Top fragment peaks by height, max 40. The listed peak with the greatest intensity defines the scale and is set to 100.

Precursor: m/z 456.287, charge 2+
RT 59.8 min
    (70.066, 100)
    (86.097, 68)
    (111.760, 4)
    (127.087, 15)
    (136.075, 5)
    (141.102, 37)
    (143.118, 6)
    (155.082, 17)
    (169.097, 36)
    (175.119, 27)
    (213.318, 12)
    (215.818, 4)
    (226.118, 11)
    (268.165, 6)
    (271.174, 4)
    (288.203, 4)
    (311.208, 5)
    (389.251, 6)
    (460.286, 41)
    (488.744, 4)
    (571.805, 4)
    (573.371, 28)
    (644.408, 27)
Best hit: LGPAIATLR
Reliability: 99%
Not ruled out: -
Modifications: none | Matched intensity: 92% | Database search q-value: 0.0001 | Observed mass: 910.559 Da | Order not shown by the fragments: L1-P3
Annotated peaks: 70.066 is immonium P; 86.097 is immonium L/I; 127.087 is internal GP-28; 141.102 is internal PA-28; 143.118 is a(2); 155.082 is internal GP; 169.097 is internal PA; 175.119 is y(1); 226.118 is internal GPA; 268.165 is b(3); 271.174 is y(2)-17; 288.203 is y(2); 389.251 is y(3); 460.286 is y(4); 573.371 is y(5); 644.408 is y(6)

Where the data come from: Origin (species): Microbacterium sp. LEw-1055. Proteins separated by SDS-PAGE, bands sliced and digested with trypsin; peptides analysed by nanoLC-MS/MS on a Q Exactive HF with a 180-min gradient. The sample: strain: Viu22. Proteolysis was carried out with trypsin. Mass spectrometer used: Q Exactive HF.